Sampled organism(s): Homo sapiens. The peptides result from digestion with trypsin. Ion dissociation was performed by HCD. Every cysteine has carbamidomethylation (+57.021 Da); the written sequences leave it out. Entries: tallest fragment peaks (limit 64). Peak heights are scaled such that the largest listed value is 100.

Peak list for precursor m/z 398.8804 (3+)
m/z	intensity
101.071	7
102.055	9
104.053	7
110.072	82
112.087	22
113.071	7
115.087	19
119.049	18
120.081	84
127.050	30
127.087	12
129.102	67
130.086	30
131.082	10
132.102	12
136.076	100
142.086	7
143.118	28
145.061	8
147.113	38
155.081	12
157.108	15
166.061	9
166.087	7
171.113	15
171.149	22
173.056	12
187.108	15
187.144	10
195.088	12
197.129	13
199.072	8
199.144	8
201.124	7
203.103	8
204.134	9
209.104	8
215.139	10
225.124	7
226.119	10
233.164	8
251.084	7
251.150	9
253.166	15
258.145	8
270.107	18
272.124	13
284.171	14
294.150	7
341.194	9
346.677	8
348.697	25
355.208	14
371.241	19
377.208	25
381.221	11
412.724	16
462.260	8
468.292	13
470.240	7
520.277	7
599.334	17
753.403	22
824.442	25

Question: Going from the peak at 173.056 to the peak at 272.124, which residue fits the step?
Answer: It works out to 99.068, which fits valine (V) (residue mass 99.068).

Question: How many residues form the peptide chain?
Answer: 12 amino acid residues.

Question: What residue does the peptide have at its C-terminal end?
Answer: Lysine, symbol K.

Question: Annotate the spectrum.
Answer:
147.11: y_1 +K
284.17: y_2 +H
355.21: y_3 +A
468.29: y_4 +L
599.33: y_5 +M
348.70: y_6^2+ +P
753.40: y_7 +G
377.21: y_7^2+
824.44: y_8 +A
412.72: y_8^2+
462.26: y_9^2+ +V
173.06: b_2 +GD
272.12: b_3 +V
129.10: y_1-18
130.09: y_1-17
145.06: a_2
226.12: AGP internal
104.05: Imm-M
110.07: Imm-H

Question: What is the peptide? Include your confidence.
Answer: GDVVAGPMLAHK - 0.99

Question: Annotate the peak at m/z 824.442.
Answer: The ion at m/z 824.442 is y_8, corresponding to the last 8 residues (AGPMLAHK), charge 1+.